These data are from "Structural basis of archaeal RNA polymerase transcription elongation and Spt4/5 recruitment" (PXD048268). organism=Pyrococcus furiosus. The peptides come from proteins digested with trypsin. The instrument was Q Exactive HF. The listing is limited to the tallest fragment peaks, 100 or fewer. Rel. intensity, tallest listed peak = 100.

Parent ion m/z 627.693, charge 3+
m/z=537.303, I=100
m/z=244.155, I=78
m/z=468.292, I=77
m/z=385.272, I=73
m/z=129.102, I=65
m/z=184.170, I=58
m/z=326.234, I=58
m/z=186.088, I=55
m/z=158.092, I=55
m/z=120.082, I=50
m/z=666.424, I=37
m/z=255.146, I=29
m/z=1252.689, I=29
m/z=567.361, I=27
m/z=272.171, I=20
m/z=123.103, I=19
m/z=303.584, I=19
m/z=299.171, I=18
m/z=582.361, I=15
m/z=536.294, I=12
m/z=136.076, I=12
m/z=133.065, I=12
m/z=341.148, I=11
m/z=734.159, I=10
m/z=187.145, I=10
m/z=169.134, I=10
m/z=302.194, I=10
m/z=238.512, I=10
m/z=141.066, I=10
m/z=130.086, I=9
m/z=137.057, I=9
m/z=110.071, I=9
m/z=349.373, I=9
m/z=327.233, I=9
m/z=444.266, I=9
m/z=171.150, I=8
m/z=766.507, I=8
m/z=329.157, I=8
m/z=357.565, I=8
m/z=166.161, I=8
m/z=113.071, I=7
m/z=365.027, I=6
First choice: NAITTKPDQFVVVPVPR - fairly confident, 90%
Mods: none
Chemical formula: C86H141N23O24
Share of listed intensity explained: 35%
Backbone bonds with an ion: 6 of 16
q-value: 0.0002
Protein match: Carbohydrate ABC transporter substrate-binding protein (PFDSM3638_09905, A0A5C0XS08)
Protein positions: 275-291
Neutral mass: 1880.057 Da
Ions assigned:
y4: 468.29
b2: 186.09
a2: 158.09
immonium F: 120.08
y6: 666.42
y2-NH3: 255.15
y5: 567.36
y2: 272.17
b3: 299.17
internal PDQ: 341.15